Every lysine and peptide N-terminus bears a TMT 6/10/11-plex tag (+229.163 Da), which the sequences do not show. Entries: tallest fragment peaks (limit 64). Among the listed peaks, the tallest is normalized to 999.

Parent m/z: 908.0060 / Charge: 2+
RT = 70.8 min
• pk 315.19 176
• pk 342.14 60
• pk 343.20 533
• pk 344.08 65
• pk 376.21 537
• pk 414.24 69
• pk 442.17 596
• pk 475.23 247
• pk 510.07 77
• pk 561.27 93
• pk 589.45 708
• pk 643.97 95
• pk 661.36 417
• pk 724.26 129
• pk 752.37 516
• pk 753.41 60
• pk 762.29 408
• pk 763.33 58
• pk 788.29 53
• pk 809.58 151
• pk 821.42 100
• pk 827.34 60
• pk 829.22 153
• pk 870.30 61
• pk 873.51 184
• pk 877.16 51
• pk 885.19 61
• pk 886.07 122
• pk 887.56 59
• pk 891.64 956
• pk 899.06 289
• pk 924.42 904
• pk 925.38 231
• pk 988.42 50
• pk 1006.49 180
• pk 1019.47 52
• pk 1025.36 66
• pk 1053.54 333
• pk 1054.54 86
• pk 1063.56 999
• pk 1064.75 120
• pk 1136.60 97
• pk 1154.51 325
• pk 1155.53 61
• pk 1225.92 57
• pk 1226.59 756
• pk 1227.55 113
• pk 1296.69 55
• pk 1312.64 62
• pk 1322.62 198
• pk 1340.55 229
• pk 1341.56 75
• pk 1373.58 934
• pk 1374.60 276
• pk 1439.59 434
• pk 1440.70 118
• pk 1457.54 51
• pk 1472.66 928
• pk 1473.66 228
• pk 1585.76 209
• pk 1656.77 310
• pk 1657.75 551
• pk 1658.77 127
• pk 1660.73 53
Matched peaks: y1 376.21 | y2 475.23 | y3 661.36 | y4 762.29 | y5 891.64 | y6 1006.49 | y7 1063.56 | y8 1226.59 | y9 1373.58 | y10 1472.66 | b1 343.20 | b2 442.17 | b3 589.45 | b4 752.37 | b5 809.58 | b6 924.42 | b7 1053.54 | b8 1154.51 | b9 1340.55 | b10 1439.59 | y5-18 873.51 | y6-18 988.42 | b8-18 1136.60 | b9-18 1322.62 | a1 315.19 | a2 414.24 | a3 561.27 | a4 724.26 | a9 1312.64 | precursor-18^2+ 899.06 | b4 iso1 753.41 | y4 iso1 763.33 | b6 iso1 925.38 | b7 iso1 1054.54 | y7 iso1 1064.75 | b8 iso1 1155.53 | y8 iso1 1227.55 | b9 iso1 1341.56 | y9 iso1 1374.60 | b10 iso1 1440.70 | y10 iso1 1473.66
Putative peptide: IVFYGDETWVK
Confidence in the match: 99%
Mods: only the fixed ones; Formula: C82[13C]8H133N15[15N]2O22; Theoretical neutral mass: 1814.0020 Da; Matched intensity: 84%; Observed mass: 1813.997 Da

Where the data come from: The sample was taken from Homo sapiens. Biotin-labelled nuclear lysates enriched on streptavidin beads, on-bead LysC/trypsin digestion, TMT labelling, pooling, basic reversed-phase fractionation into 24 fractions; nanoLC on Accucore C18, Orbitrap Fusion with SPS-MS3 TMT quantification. Sample conditions: material: nuclear lysate; extract: streptavidin enrichment of biotin-tagged chromatin proteins. Digest: trypsin. Mass spectrometer LTQ Orbitrap, fragmentation CID. Fragments were measured at unit resolution, so match them within 0.5 m/z.